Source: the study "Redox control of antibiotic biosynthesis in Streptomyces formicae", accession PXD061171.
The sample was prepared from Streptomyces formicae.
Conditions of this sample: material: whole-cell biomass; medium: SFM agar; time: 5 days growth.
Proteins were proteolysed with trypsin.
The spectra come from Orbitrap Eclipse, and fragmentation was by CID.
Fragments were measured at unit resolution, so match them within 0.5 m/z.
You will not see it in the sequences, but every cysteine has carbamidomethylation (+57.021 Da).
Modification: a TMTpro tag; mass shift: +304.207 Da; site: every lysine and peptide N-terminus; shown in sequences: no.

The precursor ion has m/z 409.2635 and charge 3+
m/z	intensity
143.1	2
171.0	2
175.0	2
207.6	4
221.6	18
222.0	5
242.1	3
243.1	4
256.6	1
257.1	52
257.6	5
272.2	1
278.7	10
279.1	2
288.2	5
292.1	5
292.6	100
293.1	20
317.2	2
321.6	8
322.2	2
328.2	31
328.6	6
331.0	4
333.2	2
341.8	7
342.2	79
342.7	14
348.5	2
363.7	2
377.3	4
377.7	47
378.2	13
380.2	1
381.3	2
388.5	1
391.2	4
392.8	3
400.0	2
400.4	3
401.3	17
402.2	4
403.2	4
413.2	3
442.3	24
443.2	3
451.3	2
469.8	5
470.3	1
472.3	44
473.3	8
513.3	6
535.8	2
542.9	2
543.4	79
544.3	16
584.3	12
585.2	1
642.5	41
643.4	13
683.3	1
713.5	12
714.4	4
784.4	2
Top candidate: HAAVAALLR (confident, 99%)
Elemental formula: C49[13C]7H97N15[15N]2O13
Calculated mass: 1224.7627 Da
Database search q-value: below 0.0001
Protein's organism: Streptomyces formicae
Order not shown by the fragments: L8-R9
Annotated peaks: {"b1++": 221.6, "b2++": 257.1, "y2+": 288.2, "b3++": 292.6, "y6++": 321.6, "b4++": 342.2, "b5++": 377.7, "y8++": 392.8, "y3+": 401.3, "y3+ isotope": 402.2, "b6++": 413.2, "b1+": 442.3, "b1+ isotope": 443.2, "b7++": 469.8, "y4+": 472.3, "y4+ isotope": 473.3, "b2+": 513.3, "y5+": 543.4, "y5+ isotope": 544.3, "b3+": 584.3, "b3+ isotope": 585.2, "y6+": 642.5, "y6+ isotope": 643.4, "y7+": 713.5, "y7+ isotope": 714.4, "y8+": 784.4}